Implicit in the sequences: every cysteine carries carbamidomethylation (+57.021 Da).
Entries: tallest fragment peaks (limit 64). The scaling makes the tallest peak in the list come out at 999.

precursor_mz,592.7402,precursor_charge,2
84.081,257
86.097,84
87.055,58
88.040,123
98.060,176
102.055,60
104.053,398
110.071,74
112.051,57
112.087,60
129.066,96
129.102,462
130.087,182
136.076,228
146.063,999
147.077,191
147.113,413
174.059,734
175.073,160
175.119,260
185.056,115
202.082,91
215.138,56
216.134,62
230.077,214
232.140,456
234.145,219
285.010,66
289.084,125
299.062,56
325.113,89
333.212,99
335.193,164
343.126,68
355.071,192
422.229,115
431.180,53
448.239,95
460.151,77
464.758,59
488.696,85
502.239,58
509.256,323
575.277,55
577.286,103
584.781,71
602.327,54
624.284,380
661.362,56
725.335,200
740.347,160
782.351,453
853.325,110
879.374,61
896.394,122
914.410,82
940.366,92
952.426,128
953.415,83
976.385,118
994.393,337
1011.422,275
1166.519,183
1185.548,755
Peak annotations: immonium K-NH3 at 84.081, immonium N at 87.055, immonium D at 88.040, immonium M at 104.053, y1-H2O at 129.102, y1-NH3 at 130.087, a1 at 146.063, int SS-CO at 147.077, y1 at 147.113, b1 at 174.059, int SS at 175.073, int DN-CO at 202.082, y2-H2O at 216.134, int DN at 230.077, y2 at 234.145, b2 at 289.084, y3 at 335.193, y4 at 422.229, b4 at 460.151, y5 at 509.256, y6 at 624.284, y7 at 725.335, y8 at 782.351, y9-NH3 at 879.374, y9 at 896.394, y10-NH3 at 994.393, y10 at 1011.422
Rank 1: (ac)-MDNGTDSSTSK (confidence 99%)
Modifications: acetylation on the N-terminus; Cleavages seen: 10 of 10; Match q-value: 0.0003; Protein: Importin subunit alpha (SRP1, Q02821); Residues: 1-11; Organism: Saccharomyces cerevisiae; Precursor neutral mass: 1183.466 Da; Order taken from the database: none

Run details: The study's record names Chlamydomonas reinhardtii and Saccharomyces cerevisiae. The study asks how the ER membrane protein Ema19 affects the fate of mitochondrial precursor proteins that fail to be imported in yeast. Proteolytic enzyme: trypsin. Acquired on Q Exactive HF. Peaks come from MaxQuant's processed lists, in which most multiply charged fragments are given as 1+.